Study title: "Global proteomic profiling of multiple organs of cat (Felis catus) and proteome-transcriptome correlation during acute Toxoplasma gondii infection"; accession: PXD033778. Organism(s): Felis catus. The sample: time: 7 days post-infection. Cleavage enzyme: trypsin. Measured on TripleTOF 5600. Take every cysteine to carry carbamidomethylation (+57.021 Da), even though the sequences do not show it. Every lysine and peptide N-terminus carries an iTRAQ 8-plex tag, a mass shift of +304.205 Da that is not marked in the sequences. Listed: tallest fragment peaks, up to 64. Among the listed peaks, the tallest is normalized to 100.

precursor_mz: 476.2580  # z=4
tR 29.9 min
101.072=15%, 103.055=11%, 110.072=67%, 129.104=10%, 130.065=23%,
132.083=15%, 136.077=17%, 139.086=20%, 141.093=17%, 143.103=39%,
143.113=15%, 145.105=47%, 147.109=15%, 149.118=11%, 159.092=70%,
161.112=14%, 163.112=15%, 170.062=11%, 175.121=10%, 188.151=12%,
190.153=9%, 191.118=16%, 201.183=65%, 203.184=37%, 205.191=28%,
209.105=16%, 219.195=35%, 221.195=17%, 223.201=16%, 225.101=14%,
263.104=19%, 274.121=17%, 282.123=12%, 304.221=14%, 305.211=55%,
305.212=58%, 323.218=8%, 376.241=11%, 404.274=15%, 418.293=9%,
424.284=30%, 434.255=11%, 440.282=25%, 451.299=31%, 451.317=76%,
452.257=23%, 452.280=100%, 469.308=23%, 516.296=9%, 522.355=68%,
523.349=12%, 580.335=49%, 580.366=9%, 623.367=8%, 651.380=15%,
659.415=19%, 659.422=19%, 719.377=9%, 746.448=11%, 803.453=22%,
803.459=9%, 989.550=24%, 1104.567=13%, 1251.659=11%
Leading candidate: FQAFDWGSHAK
Est. probability: 99%
Other candidates: n/a
Mods: only the fixed ones
Explained peaks: 101.07 imm Q, 110.07 imm H, 159.09 imm W, 305.21 tag ion, 424.28 a1, 451.32 y1, 452.28 b1, 522.36 y2, 580.34 b2, 651.38 b3, 659.42 y3, 746.45 y4, 803.46 y5, 989.55 y6, 1104.57 y7, 1251.66 y8